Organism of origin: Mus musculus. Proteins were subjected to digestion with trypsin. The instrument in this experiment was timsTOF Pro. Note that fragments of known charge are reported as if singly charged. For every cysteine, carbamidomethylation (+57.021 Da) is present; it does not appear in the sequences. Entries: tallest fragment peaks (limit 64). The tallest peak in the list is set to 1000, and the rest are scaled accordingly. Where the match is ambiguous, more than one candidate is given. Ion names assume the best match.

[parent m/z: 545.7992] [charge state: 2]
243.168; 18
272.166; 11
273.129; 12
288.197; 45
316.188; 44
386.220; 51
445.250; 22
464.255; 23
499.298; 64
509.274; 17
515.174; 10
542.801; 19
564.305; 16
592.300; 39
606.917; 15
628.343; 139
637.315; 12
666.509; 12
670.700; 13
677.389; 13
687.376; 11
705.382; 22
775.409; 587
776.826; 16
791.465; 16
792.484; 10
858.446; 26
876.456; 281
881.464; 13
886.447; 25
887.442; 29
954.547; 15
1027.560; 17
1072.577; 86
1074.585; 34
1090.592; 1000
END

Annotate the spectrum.
288.20 [a2], 316.19 [b2], 386.22 [y3], 445.25 [b3-H2O], 499.30 [y4], 564.31 [a4], 592.30 [b4], 628.34 [y5], 677.39 [a5], 687.38 [b5-H2O], 705.38 [b5], 775.41 [y6], 858.45 [y7-H2O], 876.46 [y7], 1090.59 [p]

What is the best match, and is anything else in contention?
K(hib)TFEINPR
Certainty: fairly confident

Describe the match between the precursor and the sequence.
The m/z should be 545.7982 in theory, so the error is +1.8 ppm.